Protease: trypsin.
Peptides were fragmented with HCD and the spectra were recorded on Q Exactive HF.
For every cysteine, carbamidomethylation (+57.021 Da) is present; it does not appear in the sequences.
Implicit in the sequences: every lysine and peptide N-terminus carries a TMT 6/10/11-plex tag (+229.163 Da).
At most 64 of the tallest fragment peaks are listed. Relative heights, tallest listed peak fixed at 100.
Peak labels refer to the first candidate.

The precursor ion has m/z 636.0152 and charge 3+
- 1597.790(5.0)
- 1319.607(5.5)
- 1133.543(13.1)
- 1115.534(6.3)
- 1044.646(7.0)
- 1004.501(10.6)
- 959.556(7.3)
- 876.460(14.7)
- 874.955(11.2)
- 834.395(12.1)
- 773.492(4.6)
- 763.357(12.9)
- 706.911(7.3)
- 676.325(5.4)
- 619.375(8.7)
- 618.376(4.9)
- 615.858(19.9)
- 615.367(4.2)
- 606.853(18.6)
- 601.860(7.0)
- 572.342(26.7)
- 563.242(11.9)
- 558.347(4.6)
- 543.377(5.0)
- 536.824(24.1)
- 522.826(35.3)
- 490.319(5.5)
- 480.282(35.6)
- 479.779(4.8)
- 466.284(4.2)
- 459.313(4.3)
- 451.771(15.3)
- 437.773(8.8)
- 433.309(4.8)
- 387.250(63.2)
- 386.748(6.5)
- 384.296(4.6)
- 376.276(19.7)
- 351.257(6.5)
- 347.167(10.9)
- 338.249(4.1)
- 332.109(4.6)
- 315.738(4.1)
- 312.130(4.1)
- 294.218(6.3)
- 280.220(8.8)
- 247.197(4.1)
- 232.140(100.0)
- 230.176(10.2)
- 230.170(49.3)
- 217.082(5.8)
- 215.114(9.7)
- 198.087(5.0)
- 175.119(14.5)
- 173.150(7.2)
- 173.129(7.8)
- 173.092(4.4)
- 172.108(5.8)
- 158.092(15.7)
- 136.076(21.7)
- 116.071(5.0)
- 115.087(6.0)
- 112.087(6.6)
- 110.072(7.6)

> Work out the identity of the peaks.
- y1 +R, 175.119
- y2 +G, 232.140
- y3 +D, 347.167
- y5 +SE, 563.242
- y6 +L, 676.325
- y7 +S, 763.357
- y8 +A, 834.395
- y10 +GL, 1004.501
- y11 +E, 1133.543
- y13 +AD, 1319.607
- b1²⁺ +K, 294.218
- b3 +AD, 773.492
- b3²⁺, 387.250
- b4²⁺ +E, 451.771
- b5 +G, 959.556
- b5²⁺, 480.282
- b6²⁺ +L, 536.824
- b7²⁺ +A, 572.342
- b8²⁺ +S, 615.858
- y1-NH3, 158.092
- y2-NH3, 215.114
- y11-H2O, 1115.534
- b8-H2O²⁺, 606.853
- b10-H2O²⁺, 706.911
- internal SE, 217.082
- internal SED, 332.109
- imm(R-NH3), 112.087
- cleaved tag, 230.170

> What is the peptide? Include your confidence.
KADEGLASLSEDGR (99%)

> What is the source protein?
Gamma-secretase subunit APH-1A (APH1A, Q96BI3), residues 96 to 109.

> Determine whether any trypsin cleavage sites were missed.
1 found, after K1.

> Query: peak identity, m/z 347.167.
The signal at m/z 347.167 is annotated y3: the last 3 residues (DGR), charge 1+.

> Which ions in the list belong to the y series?
y1, y2, y3, y5, y6, y7, y8, y10, y11 and y13.